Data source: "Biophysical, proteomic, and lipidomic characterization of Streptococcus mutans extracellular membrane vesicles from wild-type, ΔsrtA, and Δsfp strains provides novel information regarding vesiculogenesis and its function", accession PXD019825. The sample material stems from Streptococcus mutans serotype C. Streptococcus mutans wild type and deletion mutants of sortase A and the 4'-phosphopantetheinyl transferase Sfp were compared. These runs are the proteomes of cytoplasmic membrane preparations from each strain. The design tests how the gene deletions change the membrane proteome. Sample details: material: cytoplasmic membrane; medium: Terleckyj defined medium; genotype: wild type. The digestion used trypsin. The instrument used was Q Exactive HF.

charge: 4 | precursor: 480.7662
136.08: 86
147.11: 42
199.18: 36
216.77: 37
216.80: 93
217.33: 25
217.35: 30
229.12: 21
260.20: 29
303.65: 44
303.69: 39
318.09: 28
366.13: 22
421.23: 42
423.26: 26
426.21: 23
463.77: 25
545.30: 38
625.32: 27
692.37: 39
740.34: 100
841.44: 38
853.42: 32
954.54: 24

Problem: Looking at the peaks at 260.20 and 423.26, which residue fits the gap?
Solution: Gap of 163.06 observed, consistent with residue mass 163.06 for tyrosine (Y).

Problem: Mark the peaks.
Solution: 147.11 = y1 +K | 260.20 = y2 +I | 423.26 = y3 +Y | 625.32 = y5 +SD | 740.34 = y6 +D | 853.42 = y7 +L | 841.44 = b7 | 421.23 = b7(2+) | 954.54 = b8 +I | 229.12 = int. LD | 318.09 = int. DSD | 366.13 = int. SDY | 136.08 = immonium Y

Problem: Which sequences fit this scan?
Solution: KKLNNNEILLDSDYIK [confident, 99%]

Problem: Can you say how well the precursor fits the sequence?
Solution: The mass error is -0.4 ppm, as the calculated m/z is 480.7664.

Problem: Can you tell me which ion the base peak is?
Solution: Assignment for m/z 740.34: y6, i.e. the last 6 residues (DSDYIK), charge 1+.

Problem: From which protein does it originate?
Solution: ABC3 transporter permease C-terminal domain-containing protein (SMU_1365c, Q8DTH6), residues 125 to 140; it is shared, with other genes numbering 1.

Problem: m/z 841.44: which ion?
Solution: At m/z 841.44: b7, corresponding to the first 7 residues (KKLNNNE), charge 1+.